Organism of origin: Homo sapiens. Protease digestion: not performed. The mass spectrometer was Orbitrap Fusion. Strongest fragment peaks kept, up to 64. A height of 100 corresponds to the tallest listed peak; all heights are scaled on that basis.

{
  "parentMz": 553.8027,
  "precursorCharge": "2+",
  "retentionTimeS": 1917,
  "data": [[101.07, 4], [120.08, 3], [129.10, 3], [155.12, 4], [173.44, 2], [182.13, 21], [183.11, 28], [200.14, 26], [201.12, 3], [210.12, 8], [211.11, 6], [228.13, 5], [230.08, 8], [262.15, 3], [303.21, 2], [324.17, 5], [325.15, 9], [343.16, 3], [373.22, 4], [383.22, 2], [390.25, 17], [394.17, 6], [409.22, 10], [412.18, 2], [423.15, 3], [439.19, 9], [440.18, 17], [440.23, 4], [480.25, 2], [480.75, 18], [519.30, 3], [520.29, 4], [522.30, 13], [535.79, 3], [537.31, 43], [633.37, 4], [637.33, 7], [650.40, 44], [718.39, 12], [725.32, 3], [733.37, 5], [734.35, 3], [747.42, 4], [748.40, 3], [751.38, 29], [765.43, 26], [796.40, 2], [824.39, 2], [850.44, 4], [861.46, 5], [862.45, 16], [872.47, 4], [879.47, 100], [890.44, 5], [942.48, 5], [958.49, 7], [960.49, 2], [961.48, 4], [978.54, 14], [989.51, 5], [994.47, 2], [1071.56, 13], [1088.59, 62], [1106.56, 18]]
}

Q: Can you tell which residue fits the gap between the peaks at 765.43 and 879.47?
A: The separation is 114.04, consistent with asparagine (N) at residue mass 114.04.

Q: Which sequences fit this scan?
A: QVNDLFSRK
Certainty: almost certain
Alternatives: none

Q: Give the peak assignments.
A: 303.21 (y_2) | 390.25 (y_3) | 537.31 (y_4) | 650.40 (y_5) | 765.43 (y_6) | 383.22 (y_6^2) | 879.47 (y_7) | 440.23 (y_7^2) | 978.54 (y_8) | 228.13 (b_2) | 960.49 (b_8) | 480.75 (b_8^2) | 129.10 (y_1-18) | 373.22 (y_3-17) | 519.30 (y_4-18) | 520.29 (y_4-17) | 633.37 (y_5-17) | 747.42 (y_6-18) | 748.40 (y_6-17) | 861.46 (y_7-18) | 862.45 (y_7-17) | 210.12 (b_2-18) | 211.11 (b_2-17) | 324.17 (b_3-18) | 325.15 (b_3-17) | 439.19 (b_4-18) | 440.18 (b_4-17) | 942.48 (b_8-18) | 200.14 (a_2) | 230.08 (internal-ND) | 343.16 (internal-NDL) | 120.08 (imm. F)

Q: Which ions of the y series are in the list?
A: y2, y3, y4, y5, y6, y7 and y8.

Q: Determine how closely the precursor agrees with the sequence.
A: We calculate m/z 553.8013, so the error is +2.6 ppm.

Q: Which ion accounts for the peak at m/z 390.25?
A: At m/z 390.25: y_3, corresponding to the last 3 residues (SRK), charge 1+.